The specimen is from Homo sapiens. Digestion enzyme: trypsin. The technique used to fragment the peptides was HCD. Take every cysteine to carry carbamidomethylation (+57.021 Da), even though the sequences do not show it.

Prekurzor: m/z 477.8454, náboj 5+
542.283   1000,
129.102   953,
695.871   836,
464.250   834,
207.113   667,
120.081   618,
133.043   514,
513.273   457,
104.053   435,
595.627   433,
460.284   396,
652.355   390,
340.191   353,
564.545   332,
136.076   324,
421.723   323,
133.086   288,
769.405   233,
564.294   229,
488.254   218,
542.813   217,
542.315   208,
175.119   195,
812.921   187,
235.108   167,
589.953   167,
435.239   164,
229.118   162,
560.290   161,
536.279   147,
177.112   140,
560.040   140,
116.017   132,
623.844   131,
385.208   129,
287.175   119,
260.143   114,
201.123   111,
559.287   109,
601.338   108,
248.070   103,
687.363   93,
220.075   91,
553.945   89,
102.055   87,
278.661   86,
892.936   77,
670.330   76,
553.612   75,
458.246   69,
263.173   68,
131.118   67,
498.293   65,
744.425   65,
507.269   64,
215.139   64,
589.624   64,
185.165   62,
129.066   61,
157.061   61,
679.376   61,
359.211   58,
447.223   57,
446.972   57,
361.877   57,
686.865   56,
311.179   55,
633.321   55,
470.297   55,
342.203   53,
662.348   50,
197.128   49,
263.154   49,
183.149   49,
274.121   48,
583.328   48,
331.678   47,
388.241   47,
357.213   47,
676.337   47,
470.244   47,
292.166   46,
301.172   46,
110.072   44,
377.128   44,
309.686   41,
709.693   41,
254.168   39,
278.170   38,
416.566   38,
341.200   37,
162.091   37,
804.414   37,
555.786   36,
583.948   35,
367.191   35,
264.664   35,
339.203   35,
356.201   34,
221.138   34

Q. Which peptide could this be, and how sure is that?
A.
  MKVELCSFSGYKIYPGHGRR, probability 0.99

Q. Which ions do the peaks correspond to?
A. {"y1": 175.119, "y3": 388.241, "y4^2": 263.154, "y6": 679.376, "y6^2": 340.191, "y7^2": 421.723, "y9^2": 542.315, "y9^3": 361.877, "y10^2": 623.844, "y11^2": 652.355, "y11^3": 435.239, "y12^2": 695.871, "y12^3": 464.250, "y13^2": 769.405, "y13^3": 513.273, "y14^2": 812.921, "y14^3": 542.283, "y15^2": 892.936, "y15^3": 595.627, "y16^3": 633.321, "y17^3": 676.337, "b2": 260.143, "b3": 359.211, "b4": 488.254, "b5": 601.338, "b5^2": 301.172, "y6-NH3": 662.348, "y6-NH3^2": 331.678, "y12-H2O^2": 686.865, "y12-NH3^2": 687.363, "y14-NH3^2": 804.414, "b3-H2O": 341.200, "b4-H2O": 470.244, "b5-H2O": 583.328, "b5-H2O^2": 292.166, "int(VE-CO)": 201.123, "int(SF-CO)": 207.113, "int(CS-CO)": 220.075, "int(VE)": 229.118, "int(SF)": 235.108, "int(CS)": 248.070, "int(LC)": 274.121, "int(KVE-H2O)": 339.203, "int(VEL)": 342.203, "int(KVE)": 357.213, "int(KVEL)": 470.297, "immonium E": 102.055, "immonium M": 104.053, "immonium H": 110.072, "immonium F": 120.081, "immonium C(cam)": 133.043, "immonium Y": 136.076, "y9^2 M+1": 542.813}

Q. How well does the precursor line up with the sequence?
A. Using the theoretical m/z of 477.8449, one obtains an error of +1.0 ppm.